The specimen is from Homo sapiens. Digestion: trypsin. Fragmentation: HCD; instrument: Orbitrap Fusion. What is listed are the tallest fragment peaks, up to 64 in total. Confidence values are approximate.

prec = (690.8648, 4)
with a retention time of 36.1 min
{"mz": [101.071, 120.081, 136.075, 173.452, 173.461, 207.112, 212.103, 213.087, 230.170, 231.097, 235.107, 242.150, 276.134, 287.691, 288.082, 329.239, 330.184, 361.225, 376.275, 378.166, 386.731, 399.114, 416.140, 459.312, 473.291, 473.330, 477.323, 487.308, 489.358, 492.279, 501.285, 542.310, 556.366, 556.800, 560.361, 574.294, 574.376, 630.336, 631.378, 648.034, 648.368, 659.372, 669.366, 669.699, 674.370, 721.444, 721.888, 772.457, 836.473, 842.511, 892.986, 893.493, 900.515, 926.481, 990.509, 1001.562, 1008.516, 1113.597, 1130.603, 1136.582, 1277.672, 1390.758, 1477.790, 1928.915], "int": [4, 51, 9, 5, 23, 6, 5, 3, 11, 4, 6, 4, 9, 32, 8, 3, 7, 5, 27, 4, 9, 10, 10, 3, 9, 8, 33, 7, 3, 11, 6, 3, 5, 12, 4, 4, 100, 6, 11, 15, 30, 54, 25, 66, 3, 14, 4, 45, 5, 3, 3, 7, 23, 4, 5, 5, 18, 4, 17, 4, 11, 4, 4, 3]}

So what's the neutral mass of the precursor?
Taking the proton mass 1.00728 off the m/z and then multiplying by 4 gives 2759.430 Da.

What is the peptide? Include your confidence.
[TMT6plex]-VSGWLQTEFLSFQDGDFPTK[TMT6plex] (0.99)

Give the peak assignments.
101.07  immonium Q
120.08  immonium F
207.11  int SF-28
213.09  int TE-18
230.17  whole tag
231.10  int TE
235.11  int SF
242.15  int LQ
276.13  int FQ
287.69  y3^2
288.08  int DGD
329.24  b1
361.23  y4^2
376.28  y1
378.17  int TEF
416.14  int QDGD
459.31  y2-18
473.29  b3
477.32  y2
556.37  y3-18
574.38  y3
631.38  a4
659.37  b4
721.44  y4
772.46  b5
836.47  y5
893.49  y6
900.52  b6
990.51  y7-18
1001.56  b7
1008.52  y7
1130.60  b8
1136.58  y8
1277.67  b9
1390.76  b10
1477.79  b11

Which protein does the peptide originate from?
Acrosin-binding protein (ACRBP, Q8NEB7), residues 456 to 475.

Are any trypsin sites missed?
Zero missed sites.

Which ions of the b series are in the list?
b1, b3, b4, b5, b6, b7, b8, b9, b10 and b11.